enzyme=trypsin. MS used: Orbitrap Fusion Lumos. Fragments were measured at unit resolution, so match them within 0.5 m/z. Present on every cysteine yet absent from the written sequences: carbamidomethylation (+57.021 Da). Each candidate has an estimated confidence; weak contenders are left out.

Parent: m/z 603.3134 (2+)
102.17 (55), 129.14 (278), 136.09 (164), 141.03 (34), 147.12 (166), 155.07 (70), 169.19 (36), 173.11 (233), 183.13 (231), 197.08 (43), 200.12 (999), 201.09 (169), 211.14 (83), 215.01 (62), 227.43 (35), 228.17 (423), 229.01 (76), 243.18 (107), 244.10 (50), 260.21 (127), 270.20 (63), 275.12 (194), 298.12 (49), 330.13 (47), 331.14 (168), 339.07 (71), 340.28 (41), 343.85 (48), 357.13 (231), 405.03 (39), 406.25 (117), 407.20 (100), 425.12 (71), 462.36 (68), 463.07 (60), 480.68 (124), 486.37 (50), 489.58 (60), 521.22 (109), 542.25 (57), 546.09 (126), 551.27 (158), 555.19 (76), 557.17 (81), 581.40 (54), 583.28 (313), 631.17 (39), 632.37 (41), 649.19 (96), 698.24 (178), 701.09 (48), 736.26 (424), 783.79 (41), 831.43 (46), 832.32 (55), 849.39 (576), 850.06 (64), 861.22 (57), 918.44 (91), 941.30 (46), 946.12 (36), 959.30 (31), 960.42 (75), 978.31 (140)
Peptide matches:
1) NLELSQDMKK, 0.99
Modifications: none; Formula: C50H88N14O18S; Theoretical neutral mass: 1204.6122 Da; Precursor error: +0.1 ppm; Intensity explained: 52%
Annotated peaks: y1 147.12, y2 275.12, y3 406.25, y4 521.22, y5 649.19, y6 736.26, y7 849.39, y8 978.31, b2 228.17, b3 357.13, b5 557.17, y1-H2O 129.14, y5-H2O 631.17, y5-NH3 632.37, y7-H2O 831.43, y7-NH3 832.32, y8-H2O 960.42, b2-NH3 211.14, b3-H2O 339.07, a2 200.12